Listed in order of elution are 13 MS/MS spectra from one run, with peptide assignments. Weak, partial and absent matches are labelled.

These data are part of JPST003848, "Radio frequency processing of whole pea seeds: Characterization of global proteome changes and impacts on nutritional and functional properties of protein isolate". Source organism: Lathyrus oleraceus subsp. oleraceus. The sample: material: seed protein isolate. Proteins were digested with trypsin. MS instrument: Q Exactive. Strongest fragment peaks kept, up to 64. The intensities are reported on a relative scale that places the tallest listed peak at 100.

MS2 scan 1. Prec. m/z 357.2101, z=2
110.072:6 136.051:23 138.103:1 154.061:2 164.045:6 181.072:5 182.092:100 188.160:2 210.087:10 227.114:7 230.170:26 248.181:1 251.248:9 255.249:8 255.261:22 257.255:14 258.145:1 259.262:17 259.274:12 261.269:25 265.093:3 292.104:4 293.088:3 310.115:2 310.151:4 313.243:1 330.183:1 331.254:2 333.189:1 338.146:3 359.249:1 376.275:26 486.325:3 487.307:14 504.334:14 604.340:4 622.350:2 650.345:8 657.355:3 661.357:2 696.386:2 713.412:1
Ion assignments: no assignments
Peptide call: unassigned

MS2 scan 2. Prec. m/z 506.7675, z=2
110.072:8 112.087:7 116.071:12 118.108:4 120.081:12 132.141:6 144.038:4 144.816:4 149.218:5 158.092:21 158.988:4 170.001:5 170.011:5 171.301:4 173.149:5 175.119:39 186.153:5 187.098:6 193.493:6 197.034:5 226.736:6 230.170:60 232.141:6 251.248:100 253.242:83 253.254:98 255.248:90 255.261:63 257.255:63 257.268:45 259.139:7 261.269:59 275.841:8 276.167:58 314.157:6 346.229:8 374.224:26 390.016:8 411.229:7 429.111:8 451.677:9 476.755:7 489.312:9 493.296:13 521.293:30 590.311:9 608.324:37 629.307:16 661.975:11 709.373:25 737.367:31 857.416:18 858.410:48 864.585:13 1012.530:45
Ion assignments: tag ion 230.170; y2 276.167; precursor 1012.530; y1 175.119; b4 608.324; b5 737.367; b3 521.293; b2 374.224; a5 709.373; y1-NH3 158.092; a3 493.296; imm(F) 120.081; b4-H2O 590.311; a2 346.229; y2-NH3 259.139; imm(R-NH3) 112.087
Peptide call: [TMT6plex]-GSFSETR
Confidence in the match: 0.65

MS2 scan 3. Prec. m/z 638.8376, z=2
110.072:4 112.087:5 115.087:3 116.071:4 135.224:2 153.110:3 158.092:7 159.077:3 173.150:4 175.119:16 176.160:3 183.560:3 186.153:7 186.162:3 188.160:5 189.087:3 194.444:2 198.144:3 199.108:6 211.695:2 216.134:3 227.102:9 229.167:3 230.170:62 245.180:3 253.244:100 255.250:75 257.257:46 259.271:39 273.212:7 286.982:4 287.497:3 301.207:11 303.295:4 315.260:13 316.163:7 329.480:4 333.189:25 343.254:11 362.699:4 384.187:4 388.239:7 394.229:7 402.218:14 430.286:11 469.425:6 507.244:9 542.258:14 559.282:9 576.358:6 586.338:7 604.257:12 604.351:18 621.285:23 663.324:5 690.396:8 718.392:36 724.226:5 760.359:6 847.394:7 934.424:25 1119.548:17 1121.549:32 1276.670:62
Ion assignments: tag ion 230.170; precursor 1276.670; b5 718.392; y3 333.189; y9 934.424; b4 604.351; y1 175.119; y5-NH3 542.258; a1 315.260; b1 343.254; b2 430.286; y5 559.282; a5 690.396; y8 847.394; y1-NH3 158.092; y3-NH3 316.163; b4-H2O 586.338; y7 760.359; a4 576.358; imm(R-NH3) 112.087
Peptide call: [TMT6plex]-ISSSNPEGTR
Confidence in the match: 0.95
Modifications: a TMT 6/10/11-plex tag on the N-terminus
Precursor error: -1.2 ppm
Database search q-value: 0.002
Organism: Pisum sativum
Order not fixed by the main ion series: P6-E7, G8-T9

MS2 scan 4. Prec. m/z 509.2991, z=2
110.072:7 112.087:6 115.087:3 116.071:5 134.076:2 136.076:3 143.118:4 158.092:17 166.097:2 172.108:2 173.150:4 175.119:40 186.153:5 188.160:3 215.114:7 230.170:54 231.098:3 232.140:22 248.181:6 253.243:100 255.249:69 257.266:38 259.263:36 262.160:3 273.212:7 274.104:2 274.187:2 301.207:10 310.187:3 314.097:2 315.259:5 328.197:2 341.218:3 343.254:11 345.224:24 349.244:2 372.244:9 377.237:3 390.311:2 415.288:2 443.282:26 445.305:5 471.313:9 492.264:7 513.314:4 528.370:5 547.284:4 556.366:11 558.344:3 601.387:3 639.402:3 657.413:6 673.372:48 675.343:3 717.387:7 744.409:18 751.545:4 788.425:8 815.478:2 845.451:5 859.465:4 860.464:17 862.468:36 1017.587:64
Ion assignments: precursor 1017.587; tag ion 230.170; b4 673.372; y1 175.119; y3 345.224; b5 744.409; y1-NH3 158.092; b1 343.254; b2 471.313; imm(R-NH3) 112.087; a1 315.259; y5 547.284; b3 558.344; y6 675.343; internal SDA 274.104; y2 274.187; y3-NH3 328.197
Peptide call: [TMT6plex]-LQSDAVR
Confidence in the match: 0.80

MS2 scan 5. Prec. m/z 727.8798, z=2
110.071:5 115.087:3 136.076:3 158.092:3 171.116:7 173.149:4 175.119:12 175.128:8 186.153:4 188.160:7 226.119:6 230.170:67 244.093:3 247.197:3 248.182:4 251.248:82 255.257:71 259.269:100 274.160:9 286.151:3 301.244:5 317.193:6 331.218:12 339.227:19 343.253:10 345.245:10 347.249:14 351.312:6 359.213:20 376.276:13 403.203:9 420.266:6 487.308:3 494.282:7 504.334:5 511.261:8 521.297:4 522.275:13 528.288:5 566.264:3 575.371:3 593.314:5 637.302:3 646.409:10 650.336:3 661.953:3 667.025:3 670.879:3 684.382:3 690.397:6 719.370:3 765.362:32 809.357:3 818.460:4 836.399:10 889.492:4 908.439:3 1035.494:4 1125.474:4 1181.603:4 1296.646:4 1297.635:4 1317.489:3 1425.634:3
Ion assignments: no assignments
Peptide call: not identified

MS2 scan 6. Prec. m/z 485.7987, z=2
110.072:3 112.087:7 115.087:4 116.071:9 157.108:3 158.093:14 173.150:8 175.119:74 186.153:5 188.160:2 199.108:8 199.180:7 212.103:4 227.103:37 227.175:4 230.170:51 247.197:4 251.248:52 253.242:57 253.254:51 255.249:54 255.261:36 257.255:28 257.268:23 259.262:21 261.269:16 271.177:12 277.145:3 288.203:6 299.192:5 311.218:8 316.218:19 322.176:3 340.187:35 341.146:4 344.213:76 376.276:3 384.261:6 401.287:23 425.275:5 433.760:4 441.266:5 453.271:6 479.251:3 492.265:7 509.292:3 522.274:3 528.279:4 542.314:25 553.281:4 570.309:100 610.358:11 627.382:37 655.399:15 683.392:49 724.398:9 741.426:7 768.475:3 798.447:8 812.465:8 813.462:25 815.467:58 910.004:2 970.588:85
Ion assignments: no assignments
Peptide call: unknown

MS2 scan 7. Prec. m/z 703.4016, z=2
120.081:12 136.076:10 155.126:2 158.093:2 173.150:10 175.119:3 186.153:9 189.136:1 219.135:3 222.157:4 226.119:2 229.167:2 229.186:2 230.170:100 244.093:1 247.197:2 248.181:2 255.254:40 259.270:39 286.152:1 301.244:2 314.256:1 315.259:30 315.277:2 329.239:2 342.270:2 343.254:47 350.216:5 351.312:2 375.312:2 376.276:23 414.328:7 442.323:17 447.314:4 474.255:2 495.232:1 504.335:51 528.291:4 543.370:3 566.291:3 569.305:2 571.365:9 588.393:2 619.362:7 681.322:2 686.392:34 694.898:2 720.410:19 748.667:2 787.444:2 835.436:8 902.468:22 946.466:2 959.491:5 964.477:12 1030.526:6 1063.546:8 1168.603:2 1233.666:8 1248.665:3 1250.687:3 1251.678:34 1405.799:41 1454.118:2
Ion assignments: no assignments
Peptide call: none found

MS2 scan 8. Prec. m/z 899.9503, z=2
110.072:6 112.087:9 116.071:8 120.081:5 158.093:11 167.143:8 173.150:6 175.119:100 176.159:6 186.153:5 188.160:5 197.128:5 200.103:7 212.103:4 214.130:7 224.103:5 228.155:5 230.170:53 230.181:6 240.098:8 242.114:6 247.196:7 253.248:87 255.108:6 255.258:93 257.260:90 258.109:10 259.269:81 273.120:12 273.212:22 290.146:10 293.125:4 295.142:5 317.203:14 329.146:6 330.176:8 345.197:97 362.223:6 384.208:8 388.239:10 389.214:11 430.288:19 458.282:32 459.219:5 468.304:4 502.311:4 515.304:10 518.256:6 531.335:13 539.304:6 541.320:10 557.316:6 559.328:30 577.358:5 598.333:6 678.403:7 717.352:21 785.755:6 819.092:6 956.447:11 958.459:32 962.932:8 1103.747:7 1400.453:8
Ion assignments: no assignments
Peptide call: no peptide assigned

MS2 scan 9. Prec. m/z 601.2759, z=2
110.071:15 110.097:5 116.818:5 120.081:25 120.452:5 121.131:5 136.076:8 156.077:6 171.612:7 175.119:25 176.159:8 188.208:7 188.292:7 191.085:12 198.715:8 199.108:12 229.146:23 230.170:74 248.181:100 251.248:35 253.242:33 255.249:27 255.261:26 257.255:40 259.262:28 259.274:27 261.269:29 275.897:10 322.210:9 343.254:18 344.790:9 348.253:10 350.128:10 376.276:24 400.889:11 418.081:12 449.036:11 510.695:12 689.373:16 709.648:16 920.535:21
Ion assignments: no assignments
Peptide call: unknown

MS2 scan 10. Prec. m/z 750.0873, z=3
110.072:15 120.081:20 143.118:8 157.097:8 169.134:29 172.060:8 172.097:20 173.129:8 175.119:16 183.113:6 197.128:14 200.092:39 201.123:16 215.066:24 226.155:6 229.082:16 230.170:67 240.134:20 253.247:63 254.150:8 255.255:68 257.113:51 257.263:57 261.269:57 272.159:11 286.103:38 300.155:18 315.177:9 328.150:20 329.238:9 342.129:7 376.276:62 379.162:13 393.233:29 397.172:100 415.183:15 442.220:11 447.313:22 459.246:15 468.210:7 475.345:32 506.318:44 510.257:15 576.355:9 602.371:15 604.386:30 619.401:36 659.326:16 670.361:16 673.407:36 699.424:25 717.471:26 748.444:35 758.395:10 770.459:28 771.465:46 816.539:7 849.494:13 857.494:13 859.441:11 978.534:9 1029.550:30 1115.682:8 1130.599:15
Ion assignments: tag ion 230.170; y1 376.276; b2 506.318; b3 619.401; b4 748.444; y2 475.345; y3 604.386; b1 393.233; y4 717.471; b5 849.494; b6 978.534; internal GPV 254.150; y5 816.539
Peptide call: [TMT6plex]-YLIETEENGGPVLEVK[TMT6plex]
Confidence in the match: 0.99
Modifications: a TMT 6/10/11-plex tag on the N-terminus and a TMT 6/10/11-plex tag on K16
Precursor error: -0.2 ppm
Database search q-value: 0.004
Order not fixed by the main ion series: E7-P11

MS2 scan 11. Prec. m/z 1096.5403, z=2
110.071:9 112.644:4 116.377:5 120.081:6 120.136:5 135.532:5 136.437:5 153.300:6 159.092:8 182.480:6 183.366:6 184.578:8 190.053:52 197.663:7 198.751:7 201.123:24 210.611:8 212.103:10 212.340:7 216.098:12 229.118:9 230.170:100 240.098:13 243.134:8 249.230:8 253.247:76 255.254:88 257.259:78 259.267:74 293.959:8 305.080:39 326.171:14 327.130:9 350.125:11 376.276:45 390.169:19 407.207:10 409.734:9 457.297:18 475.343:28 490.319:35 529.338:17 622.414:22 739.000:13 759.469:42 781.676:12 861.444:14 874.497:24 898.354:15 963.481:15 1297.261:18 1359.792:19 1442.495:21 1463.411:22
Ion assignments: tag ion 230.170; b1 190.053; y1 376.276; y4 759.469; b2 305.080; y2 475.343; y5 874.497; y3 622.414; a3 390.169; imm(H) 110.071; imm(F) 120.081
Peptide call: [Acetyl]-M[Oxidation]DIEQSQSDLIDHFVK[TMT6plex]
Confidence in the match: 0.90
Modifications: acetylation on the N-terminus, oxidation on M1 and a TMT 6/10/11-plex tag on K16
Precursor error: -0.4 ppm
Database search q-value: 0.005
Organism: Pisum sativum
Order not fixed by the main ion series: I3-I11

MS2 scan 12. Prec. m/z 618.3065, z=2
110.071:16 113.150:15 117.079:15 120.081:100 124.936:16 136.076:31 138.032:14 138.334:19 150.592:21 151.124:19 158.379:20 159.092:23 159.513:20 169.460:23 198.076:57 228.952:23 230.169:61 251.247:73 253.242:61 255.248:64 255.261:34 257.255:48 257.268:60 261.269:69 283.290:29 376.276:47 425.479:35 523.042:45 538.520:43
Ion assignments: no assignments
Peptide call: unknown

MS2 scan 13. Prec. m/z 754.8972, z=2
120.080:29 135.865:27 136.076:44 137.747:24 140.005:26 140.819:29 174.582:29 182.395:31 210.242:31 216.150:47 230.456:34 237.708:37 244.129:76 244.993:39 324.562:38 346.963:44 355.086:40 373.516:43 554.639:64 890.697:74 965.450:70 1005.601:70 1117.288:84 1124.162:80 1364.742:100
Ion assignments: no assignments
Peptide call: no peptide assigned